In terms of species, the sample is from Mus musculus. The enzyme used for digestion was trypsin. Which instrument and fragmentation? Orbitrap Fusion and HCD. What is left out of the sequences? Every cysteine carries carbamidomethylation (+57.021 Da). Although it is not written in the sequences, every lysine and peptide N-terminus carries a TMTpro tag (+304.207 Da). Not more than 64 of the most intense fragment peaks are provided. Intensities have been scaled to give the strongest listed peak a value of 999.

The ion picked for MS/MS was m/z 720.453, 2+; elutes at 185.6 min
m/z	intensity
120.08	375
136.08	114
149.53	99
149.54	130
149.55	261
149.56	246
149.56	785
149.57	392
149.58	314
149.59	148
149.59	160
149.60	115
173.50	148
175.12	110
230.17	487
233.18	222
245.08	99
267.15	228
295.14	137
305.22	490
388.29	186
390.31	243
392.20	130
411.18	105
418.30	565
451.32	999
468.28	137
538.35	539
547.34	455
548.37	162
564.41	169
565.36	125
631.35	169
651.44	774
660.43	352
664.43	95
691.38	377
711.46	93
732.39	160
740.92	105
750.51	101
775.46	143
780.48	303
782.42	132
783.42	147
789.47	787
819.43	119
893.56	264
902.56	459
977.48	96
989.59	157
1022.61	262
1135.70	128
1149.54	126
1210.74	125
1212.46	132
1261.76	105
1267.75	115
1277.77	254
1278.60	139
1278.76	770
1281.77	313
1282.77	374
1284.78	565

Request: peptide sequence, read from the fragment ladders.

With m/z 720.453 and charge 2+, the precursor has a neutral mass of 1438.891 Da.

y-ion ladder, read starting at the C-terminus, from H2O plus a proton (19.018):
y1 451.32: +432.30 = K(+304.21)
y2 538.35: +87.03 = S
y3 651.44: +113.09 = L/I
y4 780.48: +129.04 = E
y5 893.56: +113.08 = L/I
y6 1022.61: +129.05 = a mass that would fit E
Intact peptide (MH+) less the final y ion: 417.29 = L/I with the terminal +304.21

Reading the b ions from the N-terminus, with a proton (1.007) as the start:
b1 418.30: +417.29 = L/I with the terminal +304.21
b2 547.34: +129.04 = a mass that would fit E
b3 660.43: +113.09 = L/I
b4 789.47: +129.04 = E
b5 902.56: +113.09 = L/I
b6 989.59: +87.03 = S
Subtract the last b ion from the whole peptide (MH+, less water): 432.30 = K(+304.21)

Result: L[gap 129.04]LELSK, incomplete where a mass is shown. Each L may be isoleucine.

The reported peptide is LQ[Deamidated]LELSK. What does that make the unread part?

129.04: Q[Deamidated], 129.043 by calculation
Total: 1438.889 Da calculated, 1438.891 Da from the precursor.

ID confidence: 99%
What each peak is:
ion	m/z
y1	451.32
y2	538.35
y3	651.44
y4	780.48
y5	893.56
y6	1022.61
b1	418.30
b2	547.34
b3	660.43
b4	789.47
b5	902.56
b6	989.59
a1	390.31
precursor-H2O++	711.46
tag ion	305.22